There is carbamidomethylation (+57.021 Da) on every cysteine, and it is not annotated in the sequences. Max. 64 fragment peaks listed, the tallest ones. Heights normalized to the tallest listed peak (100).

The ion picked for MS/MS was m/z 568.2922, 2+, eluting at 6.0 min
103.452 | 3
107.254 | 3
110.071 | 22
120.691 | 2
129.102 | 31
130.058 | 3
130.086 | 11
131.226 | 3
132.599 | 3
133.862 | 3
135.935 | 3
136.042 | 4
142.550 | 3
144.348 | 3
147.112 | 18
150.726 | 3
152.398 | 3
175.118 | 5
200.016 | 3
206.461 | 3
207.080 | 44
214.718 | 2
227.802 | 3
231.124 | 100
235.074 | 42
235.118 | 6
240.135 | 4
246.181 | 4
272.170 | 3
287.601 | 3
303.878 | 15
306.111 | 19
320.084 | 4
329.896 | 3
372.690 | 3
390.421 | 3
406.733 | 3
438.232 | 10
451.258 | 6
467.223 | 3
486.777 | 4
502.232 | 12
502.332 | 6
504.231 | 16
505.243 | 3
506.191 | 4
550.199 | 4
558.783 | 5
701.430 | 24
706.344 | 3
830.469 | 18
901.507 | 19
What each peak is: 147.112 [y1] | 246.181 [y2] | 502.332 [y4] | 701.430 [y6] | 830.469 [y7] | 901.507 [y8] | 451.258 [y8^2] | 486.777 [y9^2] | 235.074 [b2] | 306.111 [b3] | 506.191 [b5] | 129.102 [y1-H2O] | 130.086 [y1-NH3] | 406.733 [y7-H2O^2] | 136.042 [a1] | 207.080 [a2]
Proposed peptides:
- M[Dioxidation]AAEAQKQVK - 90%
Elemental formula: C46H82N14O17S
Calculated mass: 1134.5703 Da
Intensity explained: 49%
Precursor neutral mass: 1134.570 Da
Stretches of unproven order: K7-Q8

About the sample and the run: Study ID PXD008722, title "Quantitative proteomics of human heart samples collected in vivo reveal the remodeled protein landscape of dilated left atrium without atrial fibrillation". Organism of origin: Homo sapiens. Experimental condition: material: right atrium biopsy; clinical group: mitral valve regurgitation; fraction: 1. enzyme=trypsin. Fragmentation by HCD; spectra measured on Q Exactive.